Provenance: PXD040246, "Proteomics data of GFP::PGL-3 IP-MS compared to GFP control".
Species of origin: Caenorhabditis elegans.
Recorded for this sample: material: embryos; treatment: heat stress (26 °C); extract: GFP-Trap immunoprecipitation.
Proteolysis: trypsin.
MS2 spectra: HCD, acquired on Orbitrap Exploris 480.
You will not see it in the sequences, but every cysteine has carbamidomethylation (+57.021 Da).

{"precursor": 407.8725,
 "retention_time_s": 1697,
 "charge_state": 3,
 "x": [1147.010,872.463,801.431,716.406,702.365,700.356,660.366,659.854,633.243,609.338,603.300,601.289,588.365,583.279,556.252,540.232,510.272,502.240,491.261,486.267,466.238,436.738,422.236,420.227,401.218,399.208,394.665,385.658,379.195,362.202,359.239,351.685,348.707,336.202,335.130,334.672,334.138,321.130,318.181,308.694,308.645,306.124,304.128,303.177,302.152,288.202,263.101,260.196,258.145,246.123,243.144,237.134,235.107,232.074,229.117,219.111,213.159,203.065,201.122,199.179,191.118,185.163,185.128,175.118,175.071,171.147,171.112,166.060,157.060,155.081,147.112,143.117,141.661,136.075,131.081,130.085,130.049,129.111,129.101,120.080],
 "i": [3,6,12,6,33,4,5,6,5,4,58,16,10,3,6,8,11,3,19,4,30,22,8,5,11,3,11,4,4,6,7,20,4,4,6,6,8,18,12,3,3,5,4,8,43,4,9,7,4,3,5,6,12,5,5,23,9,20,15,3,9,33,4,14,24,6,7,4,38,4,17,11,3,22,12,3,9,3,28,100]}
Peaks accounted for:
y1 +R: 175.118
y3 +AG: 303.177
y4 +Y: 466.238
y5 +H: 603.300
y5^2: 302.152
y6 +V: 702.365
y6^2: 351.685
y7 +V: 801.431
y7^2: 401.218
y8 +A: 872.463
y8^2: 436.738
y9^2 +F: 510.272
b2 +SD: 203.065
b6-18: 601.289
a2: 175.071
internal AV-28: 143.117
internal AV: 171.112
internal FA-28: 191.118
internal FA: 219.111
internal YA: 235.107
internal VH: 237.134
internal DF: 263.101
internal FAV: 318.181
internal DFA: 334.138
internal VVH: 336.202
Imm-F: 120.080
Imm-Y: 136.075
Putative peptide: SDFAVVHYAGR
Confidence: 0.99
Calculated monoisotopic mass: 1220.5938 Da | Share of listed intensity explained: 58% | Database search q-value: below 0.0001 | Protein's organism: Caenorhabditis elegans | Observed mass: 1220.596 Da